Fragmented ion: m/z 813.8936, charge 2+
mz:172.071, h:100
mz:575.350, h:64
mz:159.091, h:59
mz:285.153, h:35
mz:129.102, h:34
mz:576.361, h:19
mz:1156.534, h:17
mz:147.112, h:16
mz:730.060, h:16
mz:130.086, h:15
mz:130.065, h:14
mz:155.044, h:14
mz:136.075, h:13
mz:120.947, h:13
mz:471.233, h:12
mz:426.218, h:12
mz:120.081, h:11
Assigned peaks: 147.112 (y1); 575.350 (y5); 1156.534 (y10); 172.071 (b2); 285.153 (b3); 471.233 (b4); 129.102 (y1-H2O); 130.086 (y1-NH3); 155.044 (b2-NH3); 120.081 (F immonium); 136.075 (Y immonium); 159.091 (W immonium)
Possible sequences:
* GNLWTSYDDPAFLK: fairly high, 90%
PTMs: none | Formula: C76H107N17O23 | Calculated monoisotopic mass: 1625.7726 Da | Precursor mass error: +0.0 ppm | Share of listed intensity explained: 84% | Backbone bonds with an ion: 5 of 13 | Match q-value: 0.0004 | Protein match: chitinase (A0A646QIB8) | Protein positions: 317-330 | Residues whose order the peaks leave open: G1-N2, T5-D9, P10-L13

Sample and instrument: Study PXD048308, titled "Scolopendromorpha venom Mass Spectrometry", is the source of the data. About 5 ug whole venom digested with an all-in-one trypsin kit, spiked with digested E. coli standard proteins; nanoLC C18 60 min gradient, Q Exactive HF data-dependent top-20 HCD, positive mode. Conditions of this sample: organism: Hemiscolopendra marginata; material: whole venom; extract: tryptic digest with spiked E. coli protein standards. Protease used: trypsin. MS instrument: Q Exactive HF.